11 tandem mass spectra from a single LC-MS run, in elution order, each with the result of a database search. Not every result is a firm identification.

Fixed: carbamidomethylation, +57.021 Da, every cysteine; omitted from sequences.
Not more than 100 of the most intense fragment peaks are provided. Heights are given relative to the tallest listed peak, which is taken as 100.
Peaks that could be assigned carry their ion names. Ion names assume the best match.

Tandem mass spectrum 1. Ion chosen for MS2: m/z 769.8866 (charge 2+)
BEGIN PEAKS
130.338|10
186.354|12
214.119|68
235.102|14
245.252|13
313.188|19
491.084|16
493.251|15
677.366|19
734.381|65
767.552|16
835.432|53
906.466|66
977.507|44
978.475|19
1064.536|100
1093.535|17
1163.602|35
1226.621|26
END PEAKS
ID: unassigned

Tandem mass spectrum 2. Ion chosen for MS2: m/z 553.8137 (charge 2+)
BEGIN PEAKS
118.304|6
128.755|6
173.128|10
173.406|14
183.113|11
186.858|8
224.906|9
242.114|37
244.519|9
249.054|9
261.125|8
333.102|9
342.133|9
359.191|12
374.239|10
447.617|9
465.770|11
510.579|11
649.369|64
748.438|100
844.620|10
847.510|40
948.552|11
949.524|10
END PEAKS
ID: unknown

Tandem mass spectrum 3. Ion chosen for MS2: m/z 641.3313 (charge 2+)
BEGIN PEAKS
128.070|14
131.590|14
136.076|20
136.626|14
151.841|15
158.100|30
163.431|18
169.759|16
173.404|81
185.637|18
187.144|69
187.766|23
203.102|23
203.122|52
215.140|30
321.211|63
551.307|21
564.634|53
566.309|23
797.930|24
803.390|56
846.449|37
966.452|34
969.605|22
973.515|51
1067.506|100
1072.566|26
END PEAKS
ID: unassigned

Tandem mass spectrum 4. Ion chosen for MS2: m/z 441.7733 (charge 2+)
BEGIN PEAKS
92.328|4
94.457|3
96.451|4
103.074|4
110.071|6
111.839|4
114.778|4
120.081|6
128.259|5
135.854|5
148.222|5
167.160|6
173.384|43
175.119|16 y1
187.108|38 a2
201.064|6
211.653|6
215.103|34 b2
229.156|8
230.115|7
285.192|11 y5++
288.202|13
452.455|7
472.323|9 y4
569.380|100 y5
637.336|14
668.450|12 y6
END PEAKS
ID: DVVPILAR
Match probability: 0.80
Runners-up: other (prob. 0.20)

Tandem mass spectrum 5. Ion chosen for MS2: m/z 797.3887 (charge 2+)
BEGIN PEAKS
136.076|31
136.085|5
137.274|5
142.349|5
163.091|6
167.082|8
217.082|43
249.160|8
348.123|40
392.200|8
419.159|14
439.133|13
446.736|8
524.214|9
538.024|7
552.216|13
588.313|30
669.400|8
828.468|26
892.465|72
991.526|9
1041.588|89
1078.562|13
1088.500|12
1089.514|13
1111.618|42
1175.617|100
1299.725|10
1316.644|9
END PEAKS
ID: no reliable match

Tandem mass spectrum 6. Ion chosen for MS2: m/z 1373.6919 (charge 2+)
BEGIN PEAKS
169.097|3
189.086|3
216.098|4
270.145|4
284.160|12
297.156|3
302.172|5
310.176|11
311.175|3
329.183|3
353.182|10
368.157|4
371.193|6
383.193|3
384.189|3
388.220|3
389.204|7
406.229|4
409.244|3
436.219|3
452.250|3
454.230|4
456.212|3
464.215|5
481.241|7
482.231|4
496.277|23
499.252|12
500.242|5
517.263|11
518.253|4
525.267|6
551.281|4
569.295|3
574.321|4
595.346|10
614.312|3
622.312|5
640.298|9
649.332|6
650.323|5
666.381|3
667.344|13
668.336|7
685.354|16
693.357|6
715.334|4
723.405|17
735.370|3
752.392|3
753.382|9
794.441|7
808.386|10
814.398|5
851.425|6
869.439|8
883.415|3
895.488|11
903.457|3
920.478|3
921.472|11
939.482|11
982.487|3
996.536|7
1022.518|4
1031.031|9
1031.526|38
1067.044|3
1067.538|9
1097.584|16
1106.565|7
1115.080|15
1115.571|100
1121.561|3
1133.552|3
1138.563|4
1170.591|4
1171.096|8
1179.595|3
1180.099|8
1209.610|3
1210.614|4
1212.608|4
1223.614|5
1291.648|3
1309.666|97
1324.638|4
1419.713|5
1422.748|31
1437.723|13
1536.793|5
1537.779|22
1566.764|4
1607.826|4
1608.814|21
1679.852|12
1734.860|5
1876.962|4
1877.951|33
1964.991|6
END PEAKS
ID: not identified
Part of the spectrum fits: TSLSQPAPSPTAANLPDTTTAGAVSVYK (2+), giving b2 189.09, b3 302.17, y2 310.18, b4 389.20, y3 409.24, y4 496.28, b5 517.26, y5 595.35, b6 614.31, y6 666.38, b7 685.35, y7 723.41, y8 794.44, b9 869.44, y9 895.49, y10 996.54, b11 1067.54, y11 1097.58, b13 1209.61, y12 1212.61, y13 1309.67, y14 1422.75, y15 1536.79, y16 1607.83, y19 1876.96

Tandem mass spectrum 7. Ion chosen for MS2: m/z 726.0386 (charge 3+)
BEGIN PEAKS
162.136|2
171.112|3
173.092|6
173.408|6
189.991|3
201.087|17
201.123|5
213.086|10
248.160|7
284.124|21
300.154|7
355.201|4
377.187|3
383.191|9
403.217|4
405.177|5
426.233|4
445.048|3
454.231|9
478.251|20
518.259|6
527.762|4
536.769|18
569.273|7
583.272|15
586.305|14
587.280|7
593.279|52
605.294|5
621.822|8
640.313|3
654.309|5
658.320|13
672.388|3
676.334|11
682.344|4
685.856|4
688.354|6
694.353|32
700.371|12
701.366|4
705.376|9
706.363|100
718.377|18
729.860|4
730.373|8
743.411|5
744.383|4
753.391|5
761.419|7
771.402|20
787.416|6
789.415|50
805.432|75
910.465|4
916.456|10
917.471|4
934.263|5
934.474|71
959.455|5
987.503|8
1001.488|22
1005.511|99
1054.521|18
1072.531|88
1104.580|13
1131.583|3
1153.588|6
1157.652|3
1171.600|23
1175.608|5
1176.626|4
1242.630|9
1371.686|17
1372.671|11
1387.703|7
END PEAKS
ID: none found
Part of the spectrum fits: LSGPYSLAPNAVAEVIDTQTK (3+), giving b2 201.12, y2 248.16, b5 518.26, b6 605.29, y6 705.38, b7 718.38, b8 789.42

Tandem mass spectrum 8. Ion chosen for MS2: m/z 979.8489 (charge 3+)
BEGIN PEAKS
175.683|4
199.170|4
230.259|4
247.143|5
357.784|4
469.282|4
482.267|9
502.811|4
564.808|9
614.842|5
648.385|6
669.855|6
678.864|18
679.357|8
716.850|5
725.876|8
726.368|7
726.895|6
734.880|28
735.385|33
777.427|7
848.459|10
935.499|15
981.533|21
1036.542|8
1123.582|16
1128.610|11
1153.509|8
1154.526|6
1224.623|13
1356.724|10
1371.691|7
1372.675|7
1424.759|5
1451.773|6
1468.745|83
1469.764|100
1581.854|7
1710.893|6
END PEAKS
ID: none found

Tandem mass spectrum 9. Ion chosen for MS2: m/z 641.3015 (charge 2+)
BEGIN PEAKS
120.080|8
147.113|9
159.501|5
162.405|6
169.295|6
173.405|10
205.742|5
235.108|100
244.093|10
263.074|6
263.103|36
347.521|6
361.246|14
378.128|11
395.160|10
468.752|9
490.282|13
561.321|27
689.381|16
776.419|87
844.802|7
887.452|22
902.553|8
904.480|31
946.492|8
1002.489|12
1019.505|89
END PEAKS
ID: no peptide assigned

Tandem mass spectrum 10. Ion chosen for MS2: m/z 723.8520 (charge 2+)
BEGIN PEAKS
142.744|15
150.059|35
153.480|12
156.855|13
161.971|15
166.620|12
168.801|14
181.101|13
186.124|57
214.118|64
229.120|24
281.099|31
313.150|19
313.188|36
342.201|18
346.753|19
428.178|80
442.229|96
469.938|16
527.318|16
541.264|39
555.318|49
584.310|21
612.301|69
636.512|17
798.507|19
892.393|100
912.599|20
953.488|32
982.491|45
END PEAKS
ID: no confident match

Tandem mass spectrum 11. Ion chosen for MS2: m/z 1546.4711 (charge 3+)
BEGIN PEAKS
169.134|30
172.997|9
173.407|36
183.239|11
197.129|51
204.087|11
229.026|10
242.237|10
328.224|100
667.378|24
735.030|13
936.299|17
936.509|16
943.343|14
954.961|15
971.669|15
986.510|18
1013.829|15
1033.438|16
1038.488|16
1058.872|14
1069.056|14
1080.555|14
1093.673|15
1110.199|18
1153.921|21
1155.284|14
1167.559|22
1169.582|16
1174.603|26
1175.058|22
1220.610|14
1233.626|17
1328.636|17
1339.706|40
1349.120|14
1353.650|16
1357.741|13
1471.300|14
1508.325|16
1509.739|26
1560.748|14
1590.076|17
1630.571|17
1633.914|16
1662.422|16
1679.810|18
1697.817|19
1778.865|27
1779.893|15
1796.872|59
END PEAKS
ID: no confident match

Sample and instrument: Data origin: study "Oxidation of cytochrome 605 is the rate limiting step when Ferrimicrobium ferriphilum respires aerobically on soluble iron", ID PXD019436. The sample under study is from Ferrimicrobium acidiphilum DSM 19497. Experimental condition: strain: DSM 19497; material: cells. Protein cleavage by trypsin. Instrument = Orbitrap Fusion; fragmentation = HCD.